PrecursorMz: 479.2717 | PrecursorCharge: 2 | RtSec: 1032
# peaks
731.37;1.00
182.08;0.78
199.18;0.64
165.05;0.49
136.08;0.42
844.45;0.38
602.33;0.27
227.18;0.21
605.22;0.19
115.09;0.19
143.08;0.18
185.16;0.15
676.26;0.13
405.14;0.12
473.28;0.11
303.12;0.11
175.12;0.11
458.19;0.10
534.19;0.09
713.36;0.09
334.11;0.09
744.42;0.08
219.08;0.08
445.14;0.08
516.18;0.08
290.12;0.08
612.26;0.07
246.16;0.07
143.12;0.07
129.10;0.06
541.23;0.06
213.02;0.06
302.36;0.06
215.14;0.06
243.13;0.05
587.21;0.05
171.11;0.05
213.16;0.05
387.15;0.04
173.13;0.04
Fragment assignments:
175.12	y1
246.16	y2
473.28	y4
602.33	y5
731.37	y6
844.45	y7
227.18	b2
713.36	y6-H2O
199.18	a2
215.14	internal LE-CO
243.13	internal LE
Rank 1: ILEENIAR, probability 0.99
Chemical formula: C41H72N12O14 | Calculated mass: 956.5291 Da | Backbone bonds with an ion: 6 of 7 | Organism: Legionella pneumophila | Neutral mass: 956.529 Da | Residues the ladder does not order: N5-I6

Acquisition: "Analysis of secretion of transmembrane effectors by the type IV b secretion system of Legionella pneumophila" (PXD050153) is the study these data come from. The sample originates from Legionella pneumophila. The proteins had been digested by trypsin. The peptide ions were fragmented by HCD; the mass spectrometer was Q Exactive.